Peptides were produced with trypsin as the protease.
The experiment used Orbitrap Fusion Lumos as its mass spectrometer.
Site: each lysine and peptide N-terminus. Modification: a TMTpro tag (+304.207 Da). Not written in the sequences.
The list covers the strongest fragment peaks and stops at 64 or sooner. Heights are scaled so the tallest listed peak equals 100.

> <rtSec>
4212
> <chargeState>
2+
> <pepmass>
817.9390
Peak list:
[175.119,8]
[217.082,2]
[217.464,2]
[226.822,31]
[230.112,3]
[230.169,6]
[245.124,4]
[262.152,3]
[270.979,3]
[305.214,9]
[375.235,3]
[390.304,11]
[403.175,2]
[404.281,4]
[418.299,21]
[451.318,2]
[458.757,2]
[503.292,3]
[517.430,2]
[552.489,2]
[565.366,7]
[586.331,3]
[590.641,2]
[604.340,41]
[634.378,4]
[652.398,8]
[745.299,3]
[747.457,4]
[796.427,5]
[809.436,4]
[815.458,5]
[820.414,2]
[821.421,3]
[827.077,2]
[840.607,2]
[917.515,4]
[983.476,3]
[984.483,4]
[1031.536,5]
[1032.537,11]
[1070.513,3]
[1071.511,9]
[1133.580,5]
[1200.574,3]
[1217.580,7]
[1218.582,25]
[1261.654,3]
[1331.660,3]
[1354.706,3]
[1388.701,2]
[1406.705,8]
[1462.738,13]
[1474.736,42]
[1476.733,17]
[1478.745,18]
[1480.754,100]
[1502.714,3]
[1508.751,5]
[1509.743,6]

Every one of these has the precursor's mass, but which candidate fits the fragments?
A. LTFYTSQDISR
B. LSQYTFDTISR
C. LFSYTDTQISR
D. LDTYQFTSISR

C
The counts of b and y ions that match are 5 for A, 5 for B, 14 for C and 6 for D.

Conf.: high, 99%
Ion assignments: 175.119 = y1 +R | 262.152 = y2 +S | 375.235 = y3 +I | 503.292 = y4 +Q | 604.340 = y5 +T | 820.414 = y7 +TD | 983.476 = y8 +Y | 1070.513 = y9 +S | 1217.580 = y10 +F | 418.299 = b1 +L | 565.366 = b2 +F | 652.398 = b3 +S | 815.458 = b4 +Y | 1031.536 = b6 +TD | 245.124 = y2-NH3 | 586.331 = y5-H2O | 390.304 = a1 | 305.214 = whole tag